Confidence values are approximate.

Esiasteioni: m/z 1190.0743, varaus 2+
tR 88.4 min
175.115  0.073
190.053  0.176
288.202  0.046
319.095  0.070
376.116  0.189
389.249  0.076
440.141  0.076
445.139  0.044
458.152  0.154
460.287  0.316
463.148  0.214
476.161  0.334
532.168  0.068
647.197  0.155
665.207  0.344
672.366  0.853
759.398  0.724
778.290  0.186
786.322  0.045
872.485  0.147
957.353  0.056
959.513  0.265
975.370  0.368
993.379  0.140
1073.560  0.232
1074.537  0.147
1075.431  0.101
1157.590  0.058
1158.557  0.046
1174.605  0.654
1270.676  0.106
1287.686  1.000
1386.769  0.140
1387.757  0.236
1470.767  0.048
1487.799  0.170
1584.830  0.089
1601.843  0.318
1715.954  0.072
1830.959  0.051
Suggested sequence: [Acetyl]-M[Oxidation]EGSSDINTVLTNSLSPDATLR
Probability correct: 99%
Mods: acetylation on the N-terminus and oxidation on M1
Chemical formula: C97H163N27O40S
Calculated monoisotopic mass: 2378.1271 Da
Precursor error: +2.9 ppm
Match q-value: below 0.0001
Source protein: Importin-95 (SMACR_05454, A0A8S8ZI08)
Protein positions: 1-22
Neutral mass: 2378.134 Da
Labelled peaks: b1 (190.053) | y2 (288.202) | b2 (319.095) | b3 (376.116) | y3 (389.249) | b4-H2O (445.139) | y4 (460.287) | b4 (463.148) | b5-H2O (532.168) | b6-H2O (647.197) | b6 (665.207) | y6 (672.366) | y7 (759.398) | b7 (778.290) | y8 (872.485) | y9 (959.513) | b9-H2O (975.370) | b9 (993.379) | y10 (1073.560) | b10-NH3 (1075.431) | y11 (1174.605) | y12 (1287.686) | y14-NH3 (1470.767) | y14 (1487.799) | y15-NH3 (1584.830) | y15 (1601.843)

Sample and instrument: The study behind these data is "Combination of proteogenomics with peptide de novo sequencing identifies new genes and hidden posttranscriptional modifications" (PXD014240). The material is from Sordaria macrospora. The digesting enzyme was trypsin.